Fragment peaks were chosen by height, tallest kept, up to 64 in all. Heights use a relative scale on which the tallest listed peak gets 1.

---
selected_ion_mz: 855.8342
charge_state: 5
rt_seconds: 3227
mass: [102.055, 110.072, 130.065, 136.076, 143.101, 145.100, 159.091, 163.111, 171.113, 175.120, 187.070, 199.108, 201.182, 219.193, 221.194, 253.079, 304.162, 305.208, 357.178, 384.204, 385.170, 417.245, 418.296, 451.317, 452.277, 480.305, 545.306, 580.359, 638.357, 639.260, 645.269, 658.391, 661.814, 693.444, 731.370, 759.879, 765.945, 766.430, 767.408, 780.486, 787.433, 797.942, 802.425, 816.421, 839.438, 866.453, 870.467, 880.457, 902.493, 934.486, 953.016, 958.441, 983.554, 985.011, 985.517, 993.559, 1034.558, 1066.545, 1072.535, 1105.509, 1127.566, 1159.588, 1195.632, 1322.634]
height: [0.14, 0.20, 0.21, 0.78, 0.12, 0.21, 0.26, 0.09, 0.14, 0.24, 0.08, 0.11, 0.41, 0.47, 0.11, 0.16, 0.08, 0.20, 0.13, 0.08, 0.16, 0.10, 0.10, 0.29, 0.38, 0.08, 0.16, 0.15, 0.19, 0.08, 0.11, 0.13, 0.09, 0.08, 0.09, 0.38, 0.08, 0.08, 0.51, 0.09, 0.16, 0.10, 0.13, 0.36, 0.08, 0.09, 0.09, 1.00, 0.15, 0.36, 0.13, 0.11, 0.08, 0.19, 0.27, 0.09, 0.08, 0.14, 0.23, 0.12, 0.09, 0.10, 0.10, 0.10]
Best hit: (itraq8)-FWEIISDEHGIQPTGEYTGTDK(itraq8)DLM(ox)ELQLER (confidence 0.99)
PTMs: an iTRAQ 8-plex tag on the N-terminus, an iTRAQ 8-plex tag on K22 and oxidation on M25
Explained intensity: 67%
Bonds covered: 20 of 30
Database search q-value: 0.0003
Residues whose order the peaks leave open: S6-D7, E8-H9, P13-T14, G15-E16, G19-D21, K22-M25
Peak identities: 102.055 imm(E), 110.072 imm(H), 136.076 imm(Y), 159.091 imm(W), 171.113 int(GI), 175.120 y1, 187.070 int(GE), 199.108 int(PT), 304.162 y2, 385.170 int(PTGE), 417.245 y3, 452.277 b1, 545.306 y4, 638.357 b2, 658.391 y5, 731.370 b9²⁺, 759.879 b10²⁺, 765.945 y10-CH4SO²⁺, 767.408 b3, 787.433 y6, 797.942 y10²⁺, 816.421 b11²⁺, 839.438 y19³⁺, 870.467 y7-CH4SO, 880.457 b12²⁺, 902.493 y13-CH4SO²⁺, 934.486 y13²⁺, 953.016 y14-CH4SO²⁺, 983.554 y8-CH4SO, 985.011 y14²⁺, 985.517 y14²⁺+i, 993.559 b5, 1066.545 y15²⁺, 1072.535 b16²⁺, 1159.588 y17²⁺, 1195.632 b7, 1322.634 y20²⁺

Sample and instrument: Sample source (organism): Penaeus vannamei. Experimental condition: material: hepatopancreas; treatment: white spot syndrome virus infection; time: 12 h post infection. Digestion of the proteins employed trypsin. The instrument was Q Exactive HF.